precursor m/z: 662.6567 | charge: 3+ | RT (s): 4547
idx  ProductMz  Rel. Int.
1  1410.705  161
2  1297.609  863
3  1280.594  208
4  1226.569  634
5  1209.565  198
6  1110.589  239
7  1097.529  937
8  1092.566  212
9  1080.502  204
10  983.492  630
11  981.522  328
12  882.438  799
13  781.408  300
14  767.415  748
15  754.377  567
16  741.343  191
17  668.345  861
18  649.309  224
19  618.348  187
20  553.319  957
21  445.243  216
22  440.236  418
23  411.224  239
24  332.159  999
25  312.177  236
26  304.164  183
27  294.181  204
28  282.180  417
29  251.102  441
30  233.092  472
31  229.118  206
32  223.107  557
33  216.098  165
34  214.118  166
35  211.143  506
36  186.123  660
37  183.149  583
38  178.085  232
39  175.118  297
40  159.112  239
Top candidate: YSVEPLAENTDVDIQHR - 99%
Elemental formula: C85H132N24O31
Monoisotopic mass: 1984.9490 Da
Precursor error: -0.4 ppm
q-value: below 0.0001
Protein match: enoyl-CoA hydratase (MEDL_21747, A0A8S3RDS9)
Protein positions: 618-634
Organism: Mytilus edulis
Fragment matches: 332.16 is b_3-H2O | 553.32 is y_4 | 1097.53 is y_9 | 1297.61 is y_11 | 668.35 is y_5 | 882.44 is y_7 | 767.42 is y_6 | 1226.57 is y_10 | 983.49 is y_8 | 183.15 is int. PL-CO | 754.38 is y_13++ | 223.11 is a_2 | 211.14 is int. PL | 233.09 is b_2-H2O | 251.10 is b_2 | 440.24 is y_3 | 282.18 is int. PLA | 175.12 is y_1 | 411.22 is int. EPLA | 312.18 is y_2 | 649.31 is y_11++ | 1280.59 is y_11-NH3 | 229.12 is int. VE | 1080.50 is y_9-NH3 | 216.10 is int. NT | 1410.71 is y_12

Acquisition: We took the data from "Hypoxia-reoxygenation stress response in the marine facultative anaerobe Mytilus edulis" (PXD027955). The sample under study is from Mytilus edulis. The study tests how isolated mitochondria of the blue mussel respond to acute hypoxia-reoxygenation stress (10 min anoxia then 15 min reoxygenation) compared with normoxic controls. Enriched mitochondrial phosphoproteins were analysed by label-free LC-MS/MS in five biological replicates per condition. Conditions of this sample: material: digestive gland mitochondria; extract: phosphoprotein enrichment; treatment: hypoxia-reoxygenation (10 min anoxia, 15 min reoxygenation). The proteins had been digested by trypsin. The instrument in this experiment was Q Exactive.